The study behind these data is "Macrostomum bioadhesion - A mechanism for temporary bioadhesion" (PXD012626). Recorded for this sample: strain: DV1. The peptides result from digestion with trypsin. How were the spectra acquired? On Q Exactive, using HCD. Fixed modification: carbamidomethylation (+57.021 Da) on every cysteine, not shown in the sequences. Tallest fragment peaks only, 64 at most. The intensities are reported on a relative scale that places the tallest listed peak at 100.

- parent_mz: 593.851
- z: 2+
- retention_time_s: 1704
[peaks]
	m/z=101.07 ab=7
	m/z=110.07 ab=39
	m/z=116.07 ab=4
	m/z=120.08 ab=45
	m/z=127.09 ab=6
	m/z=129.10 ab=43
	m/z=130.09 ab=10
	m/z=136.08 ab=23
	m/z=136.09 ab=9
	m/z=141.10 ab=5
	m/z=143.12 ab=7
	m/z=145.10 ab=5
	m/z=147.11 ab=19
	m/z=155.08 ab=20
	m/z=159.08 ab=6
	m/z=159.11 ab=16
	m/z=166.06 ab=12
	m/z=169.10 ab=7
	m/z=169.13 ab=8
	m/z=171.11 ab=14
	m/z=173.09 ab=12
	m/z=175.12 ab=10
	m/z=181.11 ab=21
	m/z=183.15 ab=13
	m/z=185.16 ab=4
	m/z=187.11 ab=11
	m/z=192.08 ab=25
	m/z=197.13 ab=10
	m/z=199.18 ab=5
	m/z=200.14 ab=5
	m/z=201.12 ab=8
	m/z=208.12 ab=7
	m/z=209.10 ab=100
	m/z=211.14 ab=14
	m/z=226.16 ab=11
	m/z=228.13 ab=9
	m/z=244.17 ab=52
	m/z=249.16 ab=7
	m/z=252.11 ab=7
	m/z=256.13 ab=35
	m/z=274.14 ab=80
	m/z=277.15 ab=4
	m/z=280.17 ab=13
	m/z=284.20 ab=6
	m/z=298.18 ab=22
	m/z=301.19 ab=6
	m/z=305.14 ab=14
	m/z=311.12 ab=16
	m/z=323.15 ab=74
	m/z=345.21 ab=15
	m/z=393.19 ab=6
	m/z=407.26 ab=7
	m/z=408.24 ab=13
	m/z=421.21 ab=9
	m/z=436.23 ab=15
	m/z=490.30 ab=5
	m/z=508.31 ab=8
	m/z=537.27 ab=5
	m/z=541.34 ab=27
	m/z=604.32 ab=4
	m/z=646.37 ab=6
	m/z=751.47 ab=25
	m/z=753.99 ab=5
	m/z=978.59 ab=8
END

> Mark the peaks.
y1+ at 147.11; y2+ at 244.17; y3+ at 345.21; y5+ at 541.34; y7+ at 751.47; y9+ at 978.59; b2+ at 209.10; b3+ at 323.15; b4+ at 436.23; b6+ at 646.37; y1-H2O+ at 129.10; y1-NH3+ at 130.09; y2-H2O+ at 226.16; b3-H2O+ at 305.14; a2+ at 181.11; a4+ at 408.24; int. PVT-H2O at 280.17; int. PVT at 298.18; int. PLPV at 407.26; int. PLPVT at 508.31; Imm-H at 110.07

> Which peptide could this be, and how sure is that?
AHNIPLPVTPK - 0.99